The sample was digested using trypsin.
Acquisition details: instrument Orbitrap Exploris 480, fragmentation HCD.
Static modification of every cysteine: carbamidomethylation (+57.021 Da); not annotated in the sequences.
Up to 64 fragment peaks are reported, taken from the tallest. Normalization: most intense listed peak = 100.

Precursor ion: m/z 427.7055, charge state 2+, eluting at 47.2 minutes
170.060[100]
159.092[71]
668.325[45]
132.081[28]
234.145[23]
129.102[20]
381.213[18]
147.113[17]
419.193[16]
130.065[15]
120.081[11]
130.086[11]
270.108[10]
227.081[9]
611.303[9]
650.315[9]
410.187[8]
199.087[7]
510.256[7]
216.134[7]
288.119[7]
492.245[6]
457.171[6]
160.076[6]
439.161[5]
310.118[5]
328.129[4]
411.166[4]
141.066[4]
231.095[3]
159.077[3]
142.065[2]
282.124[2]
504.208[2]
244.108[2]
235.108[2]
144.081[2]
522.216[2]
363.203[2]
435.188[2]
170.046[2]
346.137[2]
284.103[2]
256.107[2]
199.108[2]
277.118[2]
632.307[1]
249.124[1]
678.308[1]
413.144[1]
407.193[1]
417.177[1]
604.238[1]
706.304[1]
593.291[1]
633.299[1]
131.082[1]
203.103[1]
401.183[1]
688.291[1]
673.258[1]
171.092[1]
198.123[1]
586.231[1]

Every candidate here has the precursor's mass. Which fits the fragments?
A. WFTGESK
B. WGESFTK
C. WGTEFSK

Answer: C, WGTEFSK.

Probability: 0.99
Peak labels: Imm-F (120.081), y1-H2O (129.102), y1-NH3 (130.086), int GT-CO (131.082), int GT-H2O (141.066), y1 (147.113), int GT (159.077), Imm-W (159.092), y2-H2O (216.134), y2 (234.145), int FS (235.108), b2 (244.108), int EF-CO (249.124), int GTE-H2O (270.108), int EF (277.118), int GTE (288.119), y3-H2O (363.203), y3 (381.213), parent-NH3++ (419.193), int GTEF (435.188), y4-H2O (492.245), y4 (510.256), y5-H2O (593.291), y5 (611.303), y6-H2O (650.315), y6 (668.325)